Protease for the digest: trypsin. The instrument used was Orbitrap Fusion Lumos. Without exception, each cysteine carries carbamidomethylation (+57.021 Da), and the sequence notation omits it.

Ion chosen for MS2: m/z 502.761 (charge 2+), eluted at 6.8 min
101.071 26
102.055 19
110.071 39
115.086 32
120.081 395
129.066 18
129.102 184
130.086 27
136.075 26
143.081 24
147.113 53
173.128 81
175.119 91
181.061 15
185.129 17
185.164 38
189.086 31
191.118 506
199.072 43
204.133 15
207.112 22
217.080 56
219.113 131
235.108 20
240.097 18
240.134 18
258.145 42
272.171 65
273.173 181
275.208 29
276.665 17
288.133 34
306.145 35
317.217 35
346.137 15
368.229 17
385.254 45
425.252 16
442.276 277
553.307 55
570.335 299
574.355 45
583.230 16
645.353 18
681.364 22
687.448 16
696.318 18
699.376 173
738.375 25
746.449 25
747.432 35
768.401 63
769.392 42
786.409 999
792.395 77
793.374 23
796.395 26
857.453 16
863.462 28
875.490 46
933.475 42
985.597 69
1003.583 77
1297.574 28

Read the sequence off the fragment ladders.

With a charge of 2+, the precursor at m/z 502.761 amounts to 1003.507 Da as a neutral molecule.

Starting from water plus a proton (19.018), the y series reads from the C-terminus:
y1 175.119: +156.101 = R
y3 385.254: +210.135 = possibly L/I + P
y4 442.276: +57.022 = G
y5 570.335: +128.059 = Q
y6 699.376: +129.041 = E
y7 786.409: +87.033 = S
y8 933.475: +147.066 = F
Taking the last y ion from MH+ leaves 71.04 = A

The b-ion series, read from the N-terminus, with a start of 1.007 (one proton):
b2 219.113: +218.106 = possibly A + F
b3 306.145: +87.032 = S

Combined: AFSEQG<gap 210.135>R. These steps give only the mass of each gap.

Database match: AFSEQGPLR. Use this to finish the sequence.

PL weighs 210.137, for the gap of 210.135.
Whole peptide: calculated 1003.509 Da, measured 1003.507.

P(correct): 99%
Matched peaks: 101.071 is imm Q, 102.055 is imm E, 120.081 is imm F, 175.119 is y1, 189.086 is internal SE-CO, 191.118 is a2, 199.072 is internal SE-H2O, 207.112 is internal FS-CO, 217.080 is internal SE, 219.113 is b2, 235.108 is internal FS, 288.133 is b3-H2O, 306.145 is b3, 368.229 is y3-NH3, 385.254 is y3, 425.252 is y4-NH3, 442.276 is y4, 553.307 is y5-NH3, 570.335 is y5, 681.364 is y6-H2O, 699.376 is y6, 768.401 is y7-H2O, 786.409 is y7, 933.475 is y8